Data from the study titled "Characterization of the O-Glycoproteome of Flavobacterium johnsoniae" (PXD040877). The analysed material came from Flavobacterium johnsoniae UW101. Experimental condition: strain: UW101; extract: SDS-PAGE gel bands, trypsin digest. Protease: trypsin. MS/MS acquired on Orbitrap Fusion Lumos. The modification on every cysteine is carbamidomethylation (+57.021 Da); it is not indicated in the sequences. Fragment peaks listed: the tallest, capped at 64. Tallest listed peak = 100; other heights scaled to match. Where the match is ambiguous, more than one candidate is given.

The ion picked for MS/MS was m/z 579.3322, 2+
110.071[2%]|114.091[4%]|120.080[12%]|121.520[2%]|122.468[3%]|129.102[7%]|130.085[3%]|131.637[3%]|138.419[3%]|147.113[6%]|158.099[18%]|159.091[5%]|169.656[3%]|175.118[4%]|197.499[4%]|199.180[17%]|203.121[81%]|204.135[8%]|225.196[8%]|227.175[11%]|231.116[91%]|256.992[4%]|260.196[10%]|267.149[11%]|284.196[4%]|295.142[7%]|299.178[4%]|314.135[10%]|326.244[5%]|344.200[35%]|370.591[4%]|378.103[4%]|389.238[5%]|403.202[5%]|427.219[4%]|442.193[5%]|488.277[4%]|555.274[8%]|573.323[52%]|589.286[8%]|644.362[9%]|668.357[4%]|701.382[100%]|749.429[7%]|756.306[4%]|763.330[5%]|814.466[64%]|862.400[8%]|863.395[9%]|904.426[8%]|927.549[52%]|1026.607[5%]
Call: MVILGAPSELK (confidence 99%)
Chemical formula: C52H92N12O15S; Calculated mass: 1156.6526 Da; Error: -2.4 ppm; Species: Flavobacterium johnsoniae; Stretches of unproven order: M1-V2, P7-S8
Peak assignments: 147.11 y1, 260.20 y2, 389.24 y3, 573.32 y5, 644.36 y6, 701.38 y7, 814.47 y8, 927.55 y9, 231.12 b2, 344.20 b3, 129.10 y1-H2O, 130.09 y1-NH3, 203.12 a2, 199.18 IL-CO internal, 227.18 IL internal, 284.20 ILG internal, 314.14 PSE internal, 326.24 VIL internal, 427.22 PSEL internal